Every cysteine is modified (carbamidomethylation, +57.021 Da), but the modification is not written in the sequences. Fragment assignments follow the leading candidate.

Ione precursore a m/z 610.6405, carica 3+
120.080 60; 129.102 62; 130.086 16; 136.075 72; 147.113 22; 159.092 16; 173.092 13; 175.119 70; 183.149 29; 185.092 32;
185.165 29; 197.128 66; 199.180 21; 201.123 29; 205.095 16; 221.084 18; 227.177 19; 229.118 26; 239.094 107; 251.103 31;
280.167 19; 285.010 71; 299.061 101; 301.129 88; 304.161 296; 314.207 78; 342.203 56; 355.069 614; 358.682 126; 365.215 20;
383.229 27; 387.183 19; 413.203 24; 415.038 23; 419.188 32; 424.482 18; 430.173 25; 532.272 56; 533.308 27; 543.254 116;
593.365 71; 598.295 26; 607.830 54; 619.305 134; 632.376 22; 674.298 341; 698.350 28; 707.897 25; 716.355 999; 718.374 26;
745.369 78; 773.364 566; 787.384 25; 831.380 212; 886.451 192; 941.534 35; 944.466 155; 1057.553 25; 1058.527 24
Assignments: 175.119 = y1+ +R | 304.161 = y2+ +E | 419.188 = y3+ +D | 532.272 = y4+ +L | 619.305 = y5+ +S | 716.355 = y6+ +P | 358.682 = y6++ | 831.380 = y7+ +D | 944.466 = y8+ +L | 1057.553 = y9+ +I | 301.129 = b2+ +HY | 430.173 = b3+ +E | 543.254 = b4+ +L | 674.298 = b5+ +M | 773.364 = b6+ +V | 387.183 = b6++ | 886.451 = b7+ +I | 698.350 = y6-H2O+ | 745.369 = a6+ | 185.092 = internal PS | 199.180 = internal IL-CO | 201.123 = internal SL | 227.177 = internal IL | 229.118 = internal LD | 342.203 = internal ILD | 413.203 = internal LDPS | 136.075 = imm(Y)
First choice: HYELMVILDPSLDER
P(correct): 99%
PTMs: none | Elemental formula: C81H128N20O26S | Monoisotopic mass: 1828.9029 Da | Precursor error: -1.8 ppm | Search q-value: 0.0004 | Precursor neutral mass: 1828.900 Da | Residues the ladder does not order: H1-Y2

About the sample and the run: enzyme=trypsin. For these measurements the instrument was Q Exactive and fragmentation was done by HCD.